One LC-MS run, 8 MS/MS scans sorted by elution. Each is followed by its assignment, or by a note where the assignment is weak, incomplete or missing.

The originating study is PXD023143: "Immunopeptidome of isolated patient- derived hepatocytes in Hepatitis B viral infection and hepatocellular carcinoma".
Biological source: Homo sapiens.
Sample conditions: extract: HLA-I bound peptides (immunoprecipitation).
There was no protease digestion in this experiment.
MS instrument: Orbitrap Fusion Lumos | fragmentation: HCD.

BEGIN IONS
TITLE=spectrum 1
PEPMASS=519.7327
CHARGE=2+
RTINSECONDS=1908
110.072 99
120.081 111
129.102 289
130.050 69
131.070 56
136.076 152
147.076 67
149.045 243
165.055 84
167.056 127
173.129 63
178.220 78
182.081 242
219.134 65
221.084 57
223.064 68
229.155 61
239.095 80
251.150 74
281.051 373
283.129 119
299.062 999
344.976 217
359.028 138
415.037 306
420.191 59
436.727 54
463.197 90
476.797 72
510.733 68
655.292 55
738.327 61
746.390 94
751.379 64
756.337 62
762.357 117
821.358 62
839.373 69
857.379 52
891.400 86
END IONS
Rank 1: IHAGM[Oxidation]ETTY (95%)
Chemical formula: C44H67N11O16S
Share of listed intensity explained: 21%
Cleavages seen: 4 of 8
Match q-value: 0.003
Assignments:
- imm(H), 110.072
- imm(Y), 136.076
- y1, 182.081
- b2, 251.150
- y2, 283.129
- b8-H2O^2, 420.191
- parent-H2O^2, 510.733
- b6, 655.292
- b7-H2O, 738.327
- b7, 756.337
- b8-H2O, 839.373
- b8, 857.379

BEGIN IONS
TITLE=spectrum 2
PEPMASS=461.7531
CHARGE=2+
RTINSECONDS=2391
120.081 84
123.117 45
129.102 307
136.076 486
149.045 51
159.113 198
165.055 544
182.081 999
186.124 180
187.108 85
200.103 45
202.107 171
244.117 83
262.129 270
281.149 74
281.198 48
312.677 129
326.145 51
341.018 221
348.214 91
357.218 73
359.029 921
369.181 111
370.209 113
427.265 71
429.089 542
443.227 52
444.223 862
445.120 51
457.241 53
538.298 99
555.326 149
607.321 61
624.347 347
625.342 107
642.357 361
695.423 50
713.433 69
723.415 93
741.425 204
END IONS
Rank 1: GKLGAQSVY (95%)
Chemical formula: C41H67N11O13
Share of listed intensity explained: 40%
Cleavages seen: 5 of 8
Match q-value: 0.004
From protein: Adenosine 5'-monophosphoramidase HINT2 (HINT2, Q9BX68)
Protein positions: 138-146
Assignments:
- imm(Y), 136.076
- y1, 182.081
- b2, 186.124
- y2, 281.149
- b3-H2O, 281.198
- b7-H2O^2, 312.677
- LGAQ internal, 370.209
- b5, 427.265
- b6-NH3, 538.298
- b6, 555.326
- b7-H2O, 624.347
- b7, 642.357
- a8, 713.433
- b8-H2O, 723.415
- b8, 741.425

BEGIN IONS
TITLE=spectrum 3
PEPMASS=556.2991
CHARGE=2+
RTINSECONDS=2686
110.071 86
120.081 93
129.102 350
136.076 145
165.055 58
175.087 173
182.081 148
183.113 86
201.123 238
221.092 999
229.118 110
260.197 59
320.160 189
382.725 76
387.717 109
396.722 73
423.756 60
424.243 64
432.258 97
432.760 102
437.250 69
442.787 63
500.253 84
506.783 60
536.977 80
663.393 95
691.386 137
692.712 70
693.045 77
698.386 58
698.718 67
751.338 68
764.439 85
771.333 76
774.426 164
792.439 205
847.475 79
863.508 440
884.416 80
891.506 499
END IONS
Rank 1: unassigned

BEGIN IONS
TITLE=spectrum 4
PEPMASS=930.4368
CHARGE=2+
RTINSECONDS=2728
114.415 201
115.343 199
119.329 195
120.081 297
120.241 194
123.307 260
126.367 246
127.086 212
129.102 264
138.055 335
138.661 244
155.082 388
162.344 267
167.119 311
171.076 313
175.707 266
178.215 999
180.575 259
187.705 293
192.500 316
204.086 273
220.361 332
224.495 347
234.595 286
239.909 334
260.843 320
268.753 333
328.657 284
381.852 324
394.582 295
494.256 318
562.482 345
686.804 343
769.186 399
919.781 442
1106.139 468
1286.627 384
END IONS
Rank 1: unassigned

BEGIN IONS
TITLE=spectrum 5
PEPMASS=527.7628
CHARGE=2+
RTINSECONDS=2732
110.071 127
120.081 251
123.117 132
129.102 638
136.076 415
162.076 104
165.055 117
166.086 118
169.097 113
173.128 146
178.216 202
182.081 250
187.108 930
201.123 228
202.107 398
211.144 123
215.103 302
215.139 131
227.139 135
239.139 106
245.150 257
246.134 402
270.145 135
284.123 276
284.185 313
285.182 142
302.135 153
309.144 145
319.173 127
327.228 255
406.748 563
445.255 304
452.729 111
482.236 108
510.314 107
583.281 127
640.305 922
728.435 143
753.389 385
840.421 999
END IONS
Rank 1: DVSLGTYGSR (99%)
Chemical formula: C44H71N13O17
Share of listed intensity explained: 47%
Cleavages seen: 6 of 9
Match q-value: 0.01
From protein: 182 kDa tankyrase-1-binding protein (TNKS1BP1, Q9C0C2)
Protein positions: 934-943
Assignments:
- imm(Y), 136.076
- SL-CO internal, 173.128
- a2, 187.108
- SL internal, 201.123
- b2, 215.103
- b3-H2O, 284.123
- b3, 302.135
- y3, 319.173
- y4, 482.236
- y5, 583.281
- y6, 640.305
- y7, 753.389
- y8, 840.421

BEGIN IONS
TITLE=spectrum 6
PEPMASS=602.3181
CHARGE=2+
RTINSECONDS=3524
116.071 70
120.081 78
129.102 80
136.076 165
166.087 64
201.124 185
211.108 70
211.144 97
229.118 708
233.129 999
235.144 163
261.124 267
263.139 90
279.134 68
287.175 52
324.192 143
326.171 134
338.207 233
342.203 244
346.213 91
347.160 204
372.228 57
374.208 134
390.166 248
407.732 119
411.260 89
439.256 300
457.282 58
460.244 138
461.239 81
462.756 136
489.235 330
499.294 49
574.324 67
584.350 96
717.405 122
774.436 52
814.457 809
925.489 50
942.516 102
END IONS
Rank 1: unknown

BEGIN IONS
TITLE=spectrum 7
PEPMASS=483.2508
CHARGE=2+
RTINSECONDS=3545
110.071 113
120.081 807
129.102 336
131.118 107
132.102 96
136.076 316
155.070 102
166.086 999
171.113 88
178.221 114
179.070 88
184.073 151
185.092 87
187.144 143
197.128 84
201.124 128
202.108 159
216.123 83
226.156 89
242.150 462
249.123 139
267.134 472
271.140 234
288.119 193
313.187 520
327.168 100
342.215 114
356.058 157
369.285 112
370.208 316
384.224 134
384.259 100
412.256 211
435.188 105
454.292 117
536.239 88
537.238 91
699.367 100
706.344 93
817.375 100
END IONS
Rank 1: IQAVTGETF (90%)
Chemical formula: C43H68N10O15
Share of listed intensity explained: 56%
Cleavages seen: 5 of 8
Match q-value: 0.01
From protein: Nuclear exosome regulator NRDE2 (NRDE2, Q9H7Z3)
Protein positions: 155-163
Assignments:
- imm(F), 120.081
- y1, 166.086
- AV internal, 171.113
- VT internal, 201.124
- b2, 242.150
- y2-H2O, 249.123
- y2, 267.134
- TGE internal, 288.119
- b3, 313.187
- a4, 384.259
- b4, 412.256
- y4-H2O, 435.188
- y5-H2O, 536.239
- b7, 699.367
- y7-H2O, 706.344

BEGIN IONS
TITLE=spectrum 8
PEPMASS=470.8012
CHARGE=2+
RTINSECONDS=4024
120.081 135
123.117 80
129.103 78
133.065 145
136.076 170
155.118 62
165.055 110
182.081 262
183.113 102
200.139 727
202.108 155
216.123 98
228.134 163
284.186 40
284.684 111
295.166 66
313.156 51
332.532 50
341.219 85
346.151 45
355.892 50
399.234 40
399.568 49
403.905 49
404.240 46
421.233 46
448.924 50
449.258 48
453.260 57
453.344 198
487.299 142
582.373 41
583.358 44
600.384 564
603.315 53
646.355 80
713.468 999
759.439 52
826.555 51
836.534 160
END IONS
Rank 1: NLLLRAQL (75%); or NLLALRQI (5%)
Different peptides fit this precursor.
Assignments for the first candidate:
- a2, 200.139
- b2, 228.134
- b3, 341.219
- y4, 487.299
- y5-NH3, 583.358
- y5, 600.384
- y6, 713.468
- y7, 826.555